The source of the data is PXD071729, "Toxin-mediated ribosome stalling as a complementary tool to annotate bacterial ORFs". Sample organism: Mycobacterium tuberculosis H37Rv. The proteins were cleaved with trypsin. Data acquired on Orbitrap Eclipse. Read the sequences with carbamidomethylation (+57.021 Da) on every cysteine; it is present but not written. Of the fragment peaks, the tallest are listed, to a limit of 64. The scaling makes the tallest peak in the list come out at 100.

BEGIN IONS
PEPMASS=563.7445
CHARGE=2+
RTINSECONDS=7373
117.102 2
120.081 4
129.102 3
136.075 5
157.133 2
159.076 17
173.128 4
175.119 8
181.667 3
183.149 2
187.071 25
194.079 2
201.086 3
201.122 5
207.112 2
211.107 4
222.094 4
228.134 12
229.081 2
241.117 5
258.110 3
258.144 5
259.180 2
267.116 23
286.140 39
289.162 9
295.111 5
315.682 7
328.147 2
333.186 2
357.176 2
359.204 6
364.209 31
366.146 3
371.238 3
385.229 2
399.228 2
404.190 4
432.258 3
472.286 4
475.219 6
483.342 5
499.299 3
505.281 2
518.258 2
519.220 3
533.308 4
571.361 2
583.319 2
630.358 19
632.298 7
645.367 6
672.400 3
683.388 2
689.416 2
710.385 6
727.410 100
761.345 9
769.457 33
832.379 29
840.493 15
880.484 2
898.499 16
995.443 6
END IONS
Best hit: MYAEIDDNR - high
Modifications: none
Monoisotopic mass: 1125.4761 Da
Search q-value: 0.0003
Organism: Mycobacterium tuberculosis
Neutral mass: 1125.474 Da
Order not shown by the fragments: none
Ion assignments:
* 175.119 = y1
* 289.162 = y2
* 404.190 = y3
* 519.220 = y4
* 632.298 = y5
* 761.345 = y6
* 832.379 = y7
* 995.443 = y8
* 295.111 = b2
* 366.146 = b3
* 267.116 = a2
* 136.075 = imm. Y